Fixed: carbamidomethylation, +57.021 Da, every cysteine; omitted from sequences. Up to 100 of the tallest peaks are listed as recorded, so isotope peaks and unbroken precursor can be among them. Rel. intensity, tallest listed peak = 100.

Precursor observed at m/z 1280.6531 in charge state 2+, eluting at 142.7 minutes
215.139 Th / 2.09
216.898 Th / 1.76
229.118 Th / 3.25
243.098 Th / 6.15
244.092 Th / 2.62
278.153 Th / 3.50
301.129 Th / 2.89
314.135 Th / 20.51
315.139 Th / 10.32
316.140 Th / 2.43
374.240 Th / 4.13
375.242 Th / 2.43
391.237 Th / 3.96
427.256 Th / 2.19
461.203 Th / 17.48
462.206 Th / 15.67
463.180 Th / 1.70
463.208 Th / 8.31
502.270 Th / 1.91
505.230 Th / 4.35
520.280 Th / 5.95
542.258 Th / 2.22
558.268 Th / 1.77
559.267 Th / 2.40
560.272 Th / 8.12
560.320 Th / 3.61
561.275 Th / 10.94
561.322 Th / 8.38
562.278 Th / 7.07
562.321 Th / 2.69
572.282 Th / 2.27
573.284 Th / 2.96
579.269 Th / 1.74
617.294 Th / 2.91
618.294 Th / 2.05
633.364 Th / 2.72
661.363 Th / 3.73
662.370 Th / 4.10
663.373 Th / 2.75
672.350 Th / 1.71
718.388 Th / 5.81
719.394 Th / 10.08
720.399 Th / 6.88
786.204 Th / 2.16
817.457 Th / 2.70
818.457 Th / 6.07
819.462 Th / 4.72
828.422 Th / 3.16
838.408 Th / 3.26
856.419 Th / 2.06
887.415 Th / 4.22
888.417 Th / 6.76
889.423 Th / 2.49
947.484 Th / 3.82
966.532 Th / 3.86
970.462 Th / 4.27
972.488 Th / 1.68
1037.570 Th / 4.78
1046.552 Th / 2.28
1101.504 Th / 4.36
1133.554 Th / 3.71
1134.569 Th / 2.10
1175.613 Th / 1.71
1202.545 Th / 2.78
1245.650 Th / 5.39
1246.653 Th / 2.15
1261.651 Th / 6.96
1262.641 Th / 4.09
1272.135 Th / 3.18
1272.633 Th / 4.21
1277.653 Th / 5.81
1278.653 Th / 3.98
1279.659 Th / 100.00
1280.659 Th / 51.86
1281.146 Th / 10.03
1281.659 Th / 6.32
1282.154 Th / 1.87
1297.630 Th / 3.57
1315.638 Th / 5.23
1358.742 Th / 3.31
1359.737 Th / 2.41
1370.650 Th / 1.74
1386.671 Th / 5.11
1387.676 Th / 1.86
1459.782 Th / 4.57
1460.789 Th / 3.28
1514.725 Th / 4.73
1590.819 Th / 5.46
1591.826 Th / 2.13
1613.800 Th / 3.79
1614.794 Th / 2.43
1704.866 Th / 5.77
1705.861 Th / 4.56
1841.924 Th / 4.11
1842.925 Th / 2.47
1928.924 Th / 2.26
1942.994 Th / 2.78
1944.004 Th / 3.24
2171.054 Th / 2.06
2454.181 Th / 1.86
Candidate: LDEFITHNMTLAQVNEAIELMK
Certainty: probable, 90%
Modifications: none; Formula: C112H182N28O36S2; Theoretical neutral mass: 2559.2713 Da; Backbone bonds with an ion: 15 of 21; Species: Sparus aurata
Labelled peaks:
mz,ion
229.118,b2
278.153,y2
391.237,y3
427.256,int. AIEL
502.270,y4-H2O
505.230,b4
520.280,y4
633.364,y5
828.422,a7
838.408,b7-H2O
856.419,b7
947.484,y8
970.462,b8
1046.552,y9
1101.504,b9
1133.554,b20-NH3(2+)
1202.545,b10
1245.650,y11
1246.653,y11 13C
1272.135,p-NH3(2+)
1272.633,p-NH3(2+) 13C
1297.630,b11-H2O
1315.638,b11
1358.742,y12
1359.737,y12 13C
1386.671,b12
1387.676,b12 13C
1459.782,y13
1460.789,y13 13C
1514.725,b13
1590.819,y14
1591.826,y14 13C
1613.800,b14
1614.794,b14 13C
1704.866,y15
1705.861,y15 13C
1841.924,y16
1842.925,y16 13C

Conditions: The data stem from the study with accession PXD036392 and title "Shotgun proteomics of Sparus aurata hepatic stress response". The analysed material came from Sparus aurata. Digest: trypsin. Instrument: Q Exactive.